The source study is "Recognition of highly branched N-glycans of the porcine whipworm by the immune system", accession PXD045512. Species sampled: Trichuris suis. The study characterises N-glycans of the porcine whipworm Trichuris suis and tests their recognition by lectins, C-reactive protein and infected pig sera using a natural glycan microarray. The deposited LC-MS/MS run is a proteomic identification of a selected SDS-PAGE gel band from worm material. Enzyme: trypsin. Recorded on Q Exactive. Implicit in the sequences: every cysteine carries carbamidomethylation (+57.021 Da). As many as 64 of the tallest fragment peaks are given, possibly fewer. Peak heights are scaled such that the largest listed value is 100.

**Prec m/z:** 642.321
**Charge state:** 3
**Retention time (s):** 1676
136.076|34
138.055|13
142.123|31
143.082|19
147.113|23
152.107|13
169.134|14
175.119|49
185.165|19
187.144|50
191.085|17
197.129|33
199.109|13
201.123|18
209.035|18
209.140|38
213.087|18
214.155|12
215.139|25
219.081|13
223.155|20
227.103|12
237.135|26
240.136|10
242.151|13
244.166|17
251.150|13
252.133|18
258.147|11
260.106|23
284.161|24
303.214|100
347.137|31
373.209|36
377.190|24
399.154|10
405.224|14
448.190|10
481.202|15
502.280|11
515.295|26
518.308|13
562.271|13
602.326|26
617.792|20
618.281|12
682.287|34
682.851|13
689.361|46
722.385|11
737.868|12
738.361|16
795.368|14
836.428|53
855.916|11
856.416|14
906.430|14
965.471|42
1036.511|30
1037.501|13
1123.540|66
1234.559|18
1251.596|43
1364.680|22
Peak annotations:
y1+ +R 175.119
y2+ +K 303.214
y4+ +PD 515.295
y4++ 258.147
y5+ +S 602.326
y6+ +S 689.361
y7+ +F 836.428
y8+ +E 965.471
y9+ +A 1036.511
y10+ +S 1123.540
y10++ 562.271
y11+ +Q 1251.596
y12+ +I 1364.680
y12++ 682.851
y15++ +SMQ 855.916
y16++ +T 906.430
b2+ +LT 215.139
y11-NH3+ 1234.559
y11-NH3++ 617.792
y13-H2O++ 737.868
y13-NH3++ 738.361
b2-H2O+ 197.129
b3-H2O+ 284.161
a2+ 187.144
int. SM-CO 191.085
int. PD 213.087
int. QI-CO 214.155
int. SM 219.081
int. QI 242.151
int. MQ 260.106
int. SMQ 347.137
int. TSMQ 448.190
y15++ M+1 856.416
Sequence: LTSMQIQSAEFSSPDKR (confidence 0.99)
Molecular formula: C81H133N23O29S; Monoisotopic mass: 1923.9360 Da; Share of listed intensity explained: 61%; Measured neutral mass: 1923.941 Da